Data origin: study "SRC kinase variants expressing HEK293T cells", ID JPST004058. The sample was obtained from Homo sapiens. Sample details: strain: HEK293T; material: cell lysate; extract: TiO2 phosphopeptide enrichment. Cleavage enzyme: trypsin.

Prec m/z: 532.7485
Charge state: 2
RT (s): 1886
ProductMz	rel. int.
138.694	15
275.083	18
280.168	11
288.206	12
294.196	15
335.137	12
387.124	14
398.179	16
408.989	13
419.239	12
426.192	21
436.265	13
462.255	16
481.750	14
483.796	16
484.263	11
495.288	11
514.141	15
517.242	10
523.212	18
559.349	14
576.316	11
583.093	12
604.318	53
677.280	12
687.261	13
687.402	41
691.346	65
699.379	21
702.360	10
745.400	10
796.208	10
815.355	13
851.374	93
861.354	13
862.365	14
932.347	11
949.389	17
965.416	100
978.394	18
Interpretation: VNC(cam)SFYFK
Confidence: probable, 95%
Mods: carbamidomethylation on C3; Molecular formula: C50H69N11O13S; Precursor error: +2.6 ppm; Backbone bonds with an ion: 4 of 7; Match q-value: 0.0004; Neutral mass: 1063.482 Da; Order taken from the database: F5-K8
Matched peaks: 426.192 (y6²⁺), 604.318 (y4), 691.346 (y5), 851.374 (y6), 965.416 (y7)